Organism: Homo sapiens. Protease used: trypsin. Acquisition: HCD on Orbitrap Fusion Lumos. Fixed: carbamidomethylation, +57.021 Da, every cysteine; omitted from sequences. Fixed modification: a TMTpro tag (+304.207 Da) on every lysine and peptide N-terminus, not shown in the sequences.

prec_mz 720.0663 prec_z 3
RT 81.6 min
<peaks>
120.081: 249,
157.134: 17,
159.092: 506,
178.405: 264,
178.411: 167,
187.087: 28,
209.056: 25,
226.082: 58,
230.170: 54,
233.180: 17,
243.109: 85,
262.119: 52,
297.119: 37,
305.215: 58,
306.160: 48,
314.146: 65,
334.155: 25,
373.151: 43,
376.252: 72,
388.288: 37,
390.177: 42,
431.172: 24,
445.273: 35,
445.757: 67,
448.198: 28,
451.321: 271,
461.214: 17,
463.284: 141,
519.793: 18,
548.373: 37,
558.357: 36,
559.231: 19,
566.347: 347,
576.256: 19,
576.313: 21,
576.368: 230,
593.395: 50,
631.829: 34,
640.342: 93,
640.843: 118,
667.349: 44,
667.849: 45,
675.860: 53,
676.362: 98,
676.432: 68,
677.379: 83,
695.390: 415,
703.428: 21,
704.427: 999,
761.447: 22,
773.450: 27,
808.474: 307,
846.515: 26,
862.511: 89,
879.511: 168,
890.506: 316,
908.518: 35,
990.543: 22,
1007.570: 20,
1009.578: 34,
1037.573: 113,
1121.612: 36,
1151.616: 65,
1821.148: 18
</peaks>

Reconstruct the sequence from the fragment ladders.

With m/z 720.0663 and charge 3+, the precursor has a neutral mass of 2157.177 Da.

y series from the C-terminal end, starting value H2O + H+ (19.018):
y1 451.321: +432.303 = K(+304.21)
y2 566.347: +115.026 = D
y3 695.390: +129.043 = E
y4 808.474: +113.084 = L/I
y5 879.511: +71.037 = A
y6 1007.570: +128.059 = Q
y7 1121.612: +114.042 = N
From the final y ion to the whole peptide (MH+): 1036.57 = residues left unassigned

b series | from N-terminus | start H+ (1.007):
b1 376.252: +375.245 = A with the terminal +304.21
b2 463.284: +87.032 = S
b3 576.368: +113.084 = L/I
b4 704.427: +128.059 = Q
b5 890.506: +186.079 = W
b6 1037.573: +147.067 = F
b7 1151.616: +114.043 = N

matched_peptide = ASLQWFNQALEDK; calculated_mass = 2157.172 Da. These steps cannot tell L from I.

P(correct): 99%
Peak labels: 120.081 is imm(F) | 159.092 is imm(W) | 243.109 is int. NQ | 262.119 is int. FN | 305.215 is cleaved tag | 306.160 is int. WF-CO | 314.146 is int. NQA | 334.155 is int. WF | 376.252 is b1+ | 390.177 is int. FNQ | 445.273 is b2-H2O+ | 448.198 is int. WFN | 451.321 is y1+ | 461.214 is int. FNQA | 463.284 is b2+ | 548.373 is a3+ | 558.357 is b3-H2O+ | 566.347 is y2+ | 576.256 is int. QWFN | 576.368 is b3+ | 676.432 is a4+ | 677.379 is y3-H2O+ | 695.390 is y3+ | 704.427 is b4+ | 808.474 is y4+ | 862.511 is a5+ | 879.511 is y5+ | 890.506 is b5+ | 990.543 is y6-NH3+ | 1007.570 is y6+ | 1009.578 is a6+ | 1037.573 is b6+ | 1121.612 is y7+ | 1151.616 is b7+